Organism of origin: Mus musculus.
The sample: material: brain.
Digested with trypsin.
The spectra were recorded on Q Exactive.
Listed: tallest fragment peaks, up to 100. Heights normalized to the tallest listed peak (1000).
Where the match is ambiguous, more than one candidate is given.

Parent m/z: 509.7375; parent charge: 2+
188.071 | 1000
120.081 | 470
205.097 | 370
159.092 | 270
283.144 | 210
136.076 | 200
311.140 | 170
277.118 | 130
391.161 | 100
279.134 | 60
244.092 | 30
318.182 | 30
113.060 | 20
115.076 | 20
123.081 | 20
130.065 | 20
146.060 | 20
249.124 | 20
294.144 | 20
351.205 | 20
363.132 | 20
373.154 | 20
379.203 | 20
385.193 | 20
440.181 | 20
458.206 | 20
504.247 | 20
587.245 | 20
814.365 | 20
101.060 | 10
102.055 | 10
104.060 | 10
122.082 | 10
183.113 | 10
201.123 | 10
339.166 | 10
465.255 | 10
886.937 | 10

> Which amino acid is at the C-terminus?
Tryptophan (W).

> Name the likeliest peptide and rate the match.
FYFENLW, probability 0.95

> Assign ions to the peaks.
mz,ion
102.055,imm. E
120.081,imm. F
136.076,imm. Y
159.092,imm. W
205.097,y1+
244.092,EN internal
249.124,FE-CO internal
277.118,FE internal
283.144,a2+
311.140,b2+
318.182,y2+
391.161,FEN internal
440.181,YFE internal
458.206,b3+
504.247,FENL internal
587.245,b4+
814.365,b6+

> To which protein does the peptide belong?
Calcium/calmodulin-dependent protein kinase type II subunit alpha (Camk2a, P11798), residues 397 to 403.

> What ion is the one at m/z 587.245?
m/z 587.245: b4+, the first 4 residues (FYFE), charge 1+.

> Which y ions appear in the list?
y1 and y2.